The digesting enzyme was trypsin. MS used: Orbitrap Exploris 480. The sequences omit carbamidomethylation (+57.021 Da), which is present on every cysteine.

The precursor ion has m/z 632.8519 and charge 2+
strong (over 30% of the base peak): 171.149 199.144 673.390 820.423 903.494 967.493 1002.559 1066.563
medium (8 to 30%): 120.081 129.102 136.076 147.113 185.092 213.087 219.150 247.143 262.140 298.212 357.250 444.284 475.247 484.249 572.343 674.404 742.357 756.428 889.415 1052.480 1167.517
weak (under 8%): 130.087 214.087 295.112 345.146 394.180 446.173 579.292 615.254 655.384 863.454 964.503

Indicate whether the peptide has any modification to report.
Yes, it is modified: oxidation on M5.

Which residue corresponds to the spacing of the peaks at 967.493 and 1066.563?
Gap 99.070: valine (V), residue mass 99.068.

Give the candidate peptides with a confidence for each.
VVVFM(+15.99)TGASPLK
Posterior probability: 0.99

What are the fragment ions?
147.113 [y1], 357.250 [y3], 444.284 [y4], 572.343 [y6], 673.390 [y7], 820.423 [y8], 967.493 [y9], 484.249 [y9++], 1066.563 [y10], 199.144 [b2], 298.212 [b3], 129.102 [y1-H2O], 130.087 [y1-NH3], 655.384 [y7-H2O], 756.428 [y8-CH4SO], 903.494 [y9-CH4SO], 475.247 [y9-H2O++], 1002.559 [y10-CH4SO], 171.149 [a2], 185.092 [internal SP], 219.150 [internal VF-CO], 247.143 [internal VF], 295.112 [internal FM(+15.99)], 394.180 [internal VFM(+15.99)], 120.081 [F immonium]

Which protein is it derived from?
DNA, SC005 (AO090005000327, Q2USR1, Aspergillus oryzae), residues 123 to 134.

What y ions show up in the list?
y1, y3, y4, y6, y7, y8, y9 and y10.

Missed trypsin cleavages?
No missed cleavages.